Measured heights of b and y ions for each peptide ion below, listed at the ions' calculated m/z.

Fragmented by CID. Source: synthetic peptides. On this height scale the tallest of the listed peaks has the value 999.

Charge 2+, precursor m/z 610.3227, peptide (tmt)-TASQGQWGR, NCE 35
• 175.119 <100> y1
• 232.140 <80> y2
• 273.643 <10> y4(2+)
• 331.218 <290> b1
• 366.183 <20> y6(2+)
• 402.255 <210> b2
• 409.699 <20> y7(2+)
• 418.220 <160> y3
• 445.217 <90> y8(2+)
• 489.287 <190> b3
• 546.278 <210> y4
• 603.300 <300> y5
• 617.346 <230> b4
• 674.367 <180> b5
• 731.358 <130> y6
• 802.426 <999> b6
• 818.390 <589> y7
• 889.427 <739> y8
• 988.505 <320> b7
• 1045.526 <460> b8

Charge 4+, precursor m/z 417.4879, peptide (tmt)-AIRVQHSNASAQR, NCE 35
• 175.119 <53> y1
• 231.127 <53> y4(2+)
• 266.646 <35> y5(2+)
• 285.700 <35> b3(2+)
• 303.178 <245> y2
• 312.198 <88> b6(3+)
• 323.667 <35> y6(2+)
• 335.234 <53> b4(2+)
• 341.208 <315> b7(3+)
• 367.183 <70> y7(2+)
• 374.215 <561> y3
• 379.223 <929> b8(3+)
• 399.263 <140> b5(2+)
• 402.902 <999> b9(3+)
• 431.912 <175> b10(3+)
• 435.712 <18> y8(2+)
• 455.591 <35> b11(3+)
• 461.247 <526> y4
• 467.793 <579> b6(2+)
• 498.278 <53> b12(3+)
• 511.309 <175> b7(2+)
• 532.284 <298> y5
• 568.330 <280> b8(2+)
• 603.849 <175> b9(2+)
• 646.327 <88> y6
• 647.365 <53> b10(2+)
• 682.883 <18> b11(2+)

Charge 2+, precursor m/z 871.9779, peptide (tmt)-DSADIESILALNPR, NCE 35
• 272.172 <40> y2
• 345.197 <160> b1
• 386.215 <50> y3
• 432.229 <80> b2
• 499.299 <60> y4
• 503.266 <80> b3
• 570.336 <100> y5
• 618.293 <999> b4
• 683.420 <140> y6
• 731.377 <130> b5
• 796.504 <60> y7
• 860.420 <150> b6
• 883.536 <250> y8
• 947.452 <110> b7
• 1012.579 <200> y9
• 1060.536 <100> b8
• 1125.663 <799> y10
• 1173.620 <150> b9
• 1240.690 <140> y11
• 1244.657 <170> b10
• 1311.727 <80> y12
• 1357.741 <120> b11
• 1398.759 <220> y13
• 1471.784 <110> b12
• 1568.837 <10> b13

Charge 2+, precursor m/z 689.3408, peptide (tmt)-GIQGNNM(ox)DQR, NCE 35
• 303.178 <999> y2
• 400.276 <100> b2
• 528.334 <200> b3
• 1075.504 <899> b8